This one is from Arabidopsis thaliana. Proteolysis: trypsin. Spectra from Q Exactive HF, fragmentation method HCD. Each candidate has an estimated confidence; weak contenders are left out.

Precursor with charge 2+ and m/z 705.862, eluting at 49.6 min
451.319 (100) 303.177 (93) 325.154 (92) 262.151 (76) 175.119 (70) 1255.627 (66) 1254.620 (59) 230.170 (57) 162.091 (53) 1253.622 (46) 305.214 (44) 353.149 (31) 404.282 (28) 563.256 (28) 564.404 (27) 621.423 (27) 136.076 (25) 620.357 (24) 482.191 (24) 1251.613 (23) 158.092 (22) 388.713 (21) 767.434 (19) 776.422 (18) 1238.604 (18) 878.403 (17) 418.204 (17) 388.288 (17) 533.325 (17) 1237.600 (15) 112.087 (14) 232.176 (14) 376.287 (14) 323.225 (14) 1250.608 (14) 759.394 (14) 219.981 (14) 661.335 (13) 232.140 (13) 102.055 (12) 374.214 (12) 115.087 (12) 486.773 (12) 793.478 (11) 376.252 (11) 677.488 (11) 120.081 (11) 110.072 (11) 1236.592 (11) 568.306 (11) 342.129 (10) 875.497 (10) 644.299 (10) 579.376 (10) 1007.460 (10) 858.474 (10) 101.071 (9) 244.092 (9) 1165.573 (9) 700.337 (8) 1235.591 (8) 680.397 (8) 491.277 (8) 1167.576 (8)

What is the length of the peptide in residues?
Residues: 10.

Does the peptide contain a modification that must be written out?
Yes, the following: a TMTpro tag on the N-terminus.

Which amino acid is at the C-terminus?
R, that is, arginine.

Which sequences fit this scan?
#1 (+304.21)-VEFSPEDAGR | 0.99

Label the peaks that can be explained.
175.12 (y1); 232.14 (y2); 303.18 (y3); 418.20 (y4); 644.30 (y6); 878.40 (y8); 404.28 (b1); 533.33 (b2); 680.40 (b3); 767.43 (b4); 1236.59 (b9); 158.09 (y1-NH3); 376.29 (a1); 244.09 (int. DAG); 342.13 (int. PED); 102.06 (immonium E); 112.09 (immonium R-NH3); 120.08 (immonium F); 305.21 (cleaved tag); 1237.60 (b9 M+1); 1238.60 (b9 M+2)

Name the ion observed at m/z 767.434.
m/z: 767.434 | Ion: b4 | Description: the first 4 residues (VEFS), charge 1+